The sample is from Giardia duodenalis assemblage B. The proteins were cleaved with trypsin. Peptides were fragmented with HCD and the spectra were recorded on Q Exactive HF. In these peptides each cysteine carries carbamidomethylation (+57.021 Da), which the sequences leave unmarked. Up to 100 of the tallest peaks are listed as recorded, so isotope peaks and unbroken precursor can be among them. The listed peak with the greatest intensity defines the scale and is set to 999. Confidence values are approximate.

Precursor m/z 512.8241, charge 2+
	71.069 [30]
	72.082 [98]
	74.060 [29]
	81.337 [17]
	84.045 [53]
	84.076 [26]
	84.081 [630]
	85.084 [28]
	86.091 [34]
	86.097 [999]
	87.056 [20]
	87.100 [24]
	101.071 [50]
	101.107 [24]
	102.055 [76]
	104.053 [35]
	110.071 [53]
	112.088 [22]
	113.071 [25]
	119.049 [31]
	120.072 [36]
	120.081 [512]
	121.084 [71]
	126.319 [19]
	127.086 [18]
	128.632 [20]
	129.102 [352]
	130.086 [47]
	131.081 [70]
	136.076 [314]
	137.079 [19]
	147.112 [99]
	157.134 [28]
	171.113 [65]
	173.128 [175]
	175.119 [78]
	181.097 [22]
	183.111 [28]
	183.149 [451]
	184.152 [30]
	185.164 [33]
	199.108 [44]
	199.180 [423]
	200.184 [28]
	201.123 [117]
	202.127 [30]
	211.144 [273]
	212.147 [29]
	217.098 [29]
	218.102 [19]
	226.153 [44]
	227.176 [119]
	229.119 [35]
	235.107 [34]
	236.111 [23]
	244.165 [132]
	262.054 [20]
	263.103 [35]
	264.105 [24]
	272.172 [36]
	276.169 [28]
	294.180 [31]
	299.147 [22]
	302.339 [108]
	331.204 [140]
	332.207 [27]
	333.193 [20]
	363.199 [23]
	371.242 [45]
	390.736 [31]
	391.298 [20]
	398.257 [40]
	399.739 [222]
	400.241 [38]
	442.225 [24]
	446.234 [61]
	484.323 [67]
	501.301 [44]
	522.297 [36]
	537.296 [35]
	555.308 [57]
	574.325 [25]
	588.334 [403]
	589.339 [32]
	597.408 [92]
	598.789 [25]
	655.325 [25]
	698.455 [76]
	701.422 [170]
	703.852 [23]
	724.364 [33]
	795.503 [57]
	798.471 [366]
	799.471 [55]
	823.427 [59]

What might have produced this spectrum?
ILPLSGLSPK
Estimated probability: 99%

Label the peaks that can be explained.
147.11: y1; 244.17: y2; 501.30: y5; 588.33: y6; 701.42: y7; 798.47: y8; 399.74: y8^2; 227.18: b2; 129.10: y1-H2O; 130.09: y1-NH3; 226.15: y2-H2O; 390.74: y8-H2O^2; 199.18: a2; 84.08: imm. K-NH3; 86.10: imm. L/I; 101.11: imm. K; 85.08: imm. K-NH3 13C; 87.10: imm. L/I 13C; 200.18: a2 13C; 400.24: y8^2 13C; 589.34: y6 13C; 799.47: y8 13C

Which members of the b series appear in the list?
b2.

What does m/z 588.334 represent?
For m/z 588.334, the assignment is y6: the last 6 residues (SGLSPK), charge 1+.